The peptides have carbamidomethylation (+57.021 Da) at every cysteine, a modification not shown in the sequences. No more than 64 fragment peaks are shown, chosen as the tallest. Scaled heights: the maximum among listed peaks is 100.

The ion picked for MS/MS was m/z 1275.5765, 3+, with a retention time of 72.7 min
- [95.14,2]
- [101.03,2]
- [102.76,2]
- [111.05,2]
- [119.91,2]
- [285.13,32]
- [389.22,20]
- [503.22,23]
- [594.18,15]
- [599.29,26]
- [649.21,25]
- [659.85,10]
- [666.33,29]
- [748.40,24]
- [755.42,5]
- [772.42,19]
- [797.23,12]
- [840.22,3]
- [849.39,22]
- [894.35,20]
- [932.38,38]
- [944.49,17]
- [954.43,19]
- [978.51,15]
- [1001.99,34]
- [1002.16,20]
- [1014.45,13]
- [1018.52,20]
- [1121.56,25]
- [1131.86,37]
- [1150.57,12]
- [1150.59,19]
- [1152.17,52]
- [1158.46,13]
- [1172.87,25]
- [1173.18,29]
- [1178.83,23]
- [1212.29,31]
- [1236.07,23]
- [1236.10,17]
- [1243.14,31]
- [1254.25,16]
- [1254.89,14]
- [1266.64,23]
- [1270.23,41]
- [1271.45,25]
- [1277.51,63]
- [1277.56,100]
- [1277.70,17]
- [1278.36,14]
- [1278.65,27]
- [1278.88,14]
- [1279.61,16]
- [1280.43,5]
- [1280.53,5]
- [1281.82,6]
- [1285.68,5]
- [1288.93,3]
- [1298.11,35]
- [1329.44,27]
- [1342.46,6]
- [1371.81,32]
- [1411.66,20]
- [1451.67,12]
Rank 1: HFCCFDCDSILAGEIYVMVNDKPVCKPCYVK, 0.60
Measured neutral mass: 3823.708 Da
Peak assignments: y5 = 666.33; y9 = 1150.57; y10 = 1278.65; y18(2+) = 1121.56; b2 = 285.13; b10 = 1342.46

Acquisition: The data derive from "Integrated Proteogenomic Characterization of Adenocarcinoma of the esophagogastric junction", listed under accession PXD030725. Organism(s): Homo sapiens. Experimental condition: material: esophagogastric junction tissue. Digestion: trypsin. Spectra from autoflex.